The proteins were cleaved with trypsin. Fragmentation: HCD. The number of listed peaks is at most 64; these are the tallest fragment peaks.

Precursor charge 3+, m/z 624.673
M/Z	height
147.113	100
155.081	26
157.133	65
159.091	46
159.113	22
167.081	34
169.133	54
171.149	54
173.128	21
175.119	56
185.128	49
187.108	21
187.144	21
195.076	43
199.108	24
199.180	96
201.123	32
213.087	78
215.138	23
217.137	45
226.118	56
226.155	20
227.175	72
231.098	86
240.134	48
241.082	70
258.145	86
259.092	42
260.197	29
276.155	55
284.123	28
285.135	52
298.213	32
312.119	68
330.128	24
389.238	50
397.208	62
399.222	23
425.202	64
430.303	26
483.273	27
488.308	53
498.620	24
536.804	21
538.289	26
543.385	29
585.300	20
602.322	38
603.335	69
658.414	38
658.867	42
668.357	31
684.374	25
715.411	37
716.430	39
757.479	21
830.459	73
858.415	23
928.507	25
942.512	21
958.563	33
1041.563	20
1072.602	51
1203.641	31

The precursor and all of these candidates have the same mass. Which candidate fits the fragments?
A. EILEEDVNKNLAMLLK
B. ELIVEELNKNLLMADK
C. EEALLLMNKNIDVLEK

The answer is EEALLLMNKNIDVLEK, option C. b and y ions matched: 3 for A, 1 for B and 16 for C.

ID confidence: 0.90
Peak assignments: 147.113 = y1; 157.133 = internal AL-CO; 185.128 = internal AL; 199.180 = internal LL-CO; 227.175 = internal LL; 231.098 = a2; 241.082 = b2-H2O; 258.145 = y2-H2O; 259.092 = b2; 276.155 = y2; 298.213 = internal ALL; 312.119 = b3-H2O; 330.128 = b3; 389.238 = y3; 425.202 = b4-H2O; 488.308 = y4; 536.804 = y9++; 538.289 = b5-H2O; 602.322 = y10++; 603.335 = y5; 658.867 = y11++; 715.411 = y12++; 716.430 = y6; 830.459 = y7; 958.563 = y8; 1072.602 = y9; 1203.641 = y10
Probably mixed in: VVFHPDYQEVDIGLIK, charge 3, m/z 624.67; its peaks: 260.197 = y2; 430.303 = y4; 483.273 = b4; 543.385 = y5; 658.414 = y6; 757.479 = y7; 858.415 = b7